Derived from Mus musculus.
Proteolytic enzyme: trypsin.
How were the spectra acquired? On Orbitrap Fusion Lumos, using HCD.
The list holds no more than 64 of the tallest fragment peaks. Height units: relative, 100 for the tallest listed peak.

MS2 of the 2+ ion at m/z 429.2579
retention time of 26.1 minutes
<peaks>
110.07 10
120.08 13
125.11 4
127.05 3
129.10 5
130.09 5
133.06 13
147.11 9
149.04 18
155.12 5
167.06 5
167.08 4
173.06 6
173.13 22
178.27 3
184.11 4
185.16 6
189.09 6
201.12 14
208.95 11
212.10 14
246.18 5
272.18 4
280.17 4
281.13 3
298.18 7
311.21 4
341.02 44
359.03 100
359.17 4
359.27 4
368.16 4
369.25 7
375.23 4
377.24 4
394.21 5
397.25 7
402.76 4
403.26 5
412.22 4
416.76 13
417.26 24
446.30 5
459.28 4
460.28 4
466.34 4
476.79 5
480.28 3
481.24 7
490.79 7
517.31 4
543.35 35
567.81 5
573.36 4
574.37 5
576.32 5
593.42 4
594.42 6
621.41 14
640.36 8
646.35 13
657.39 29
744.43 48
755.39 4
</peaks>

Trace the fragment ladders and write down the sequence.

Precursor neutral mass is 856.501 Da (m/z 429.2579, charge state 2+).

y series, read from the C-terminus, starting from water plus a proton (19.018):
y1 147.11: +128.09 = K
y2 246.18: +99.07 = V
y3 359.27: +113.09 = L/I
y4 446.30: +87.03 = S
y5 543.35: +97.05 = P
y6 657.39: +114.04 = N
y7 744.43: +87.04 = S
MH+ minus the last y ion: 113.08 = L/I

b ladder (N-terminus first), start = proton (1.007):
b2 201.12: +200.11 = tentatively L/I + S, or T + V, order unknown
b4 412.22: +211.10 = tentatively N + P, order unknown

Result: LSNPSLVK, 856.502 Da (calculated). The masses do not tell L from I, so that choice is not read from the ladders.

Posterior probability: 99%
Assignments: 147.11 y1, 246.18 y2, 359.27 y3, 446.30 y4, 543.35 y5, 272.18 y5²⁺, 657.39 y6, 744.43 y7, 201.12 b2, 412.22 b4, 129.10 y1-H2O, 130.09 y1-NH3, 640.36 y6-NH3, 394.21 b4-H2O, 481.24 b5-H2O, 173.13 a2, 280.17 PSL-H2O internal, 298.18 PSL internal, 397.25 PSLV internal